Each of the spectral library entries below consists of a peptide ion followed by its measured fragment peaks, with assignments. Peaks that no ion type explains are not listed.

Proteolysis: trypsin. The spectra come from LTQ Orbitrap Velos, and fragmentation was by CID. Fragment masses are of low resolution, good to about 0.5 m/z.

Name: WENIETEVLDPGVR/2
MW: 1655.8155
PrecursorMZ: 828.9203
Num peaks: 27
316.17 6 b2
428.25 100 y4
515.31 6 a4
543.25 45 b4 or y5
655.44 6 b5-17
656.49 31 y6
657.38 7 y6 iso1
671.53 9 y12^2
672.40 14 b5
745.46 18 a6
755.56 31 y7
819.57 37 precursor-18^2
884.48 22 y8
885.57 9 y8 iso1
902.39 10 b7
983.55 7 b8-18
985.67 42 y9
1001.49 24 b8
1096.67 18 y10-18 or b9-18
1114.56 73 y10
1115.49 20 y10 iso1
1211.60 10 b10-18
1227.70 8 y11
1229.62 64 b10
1230.60 11 b10 iso1
1341.73 20 y12
1482.76 5 b13
How sure: high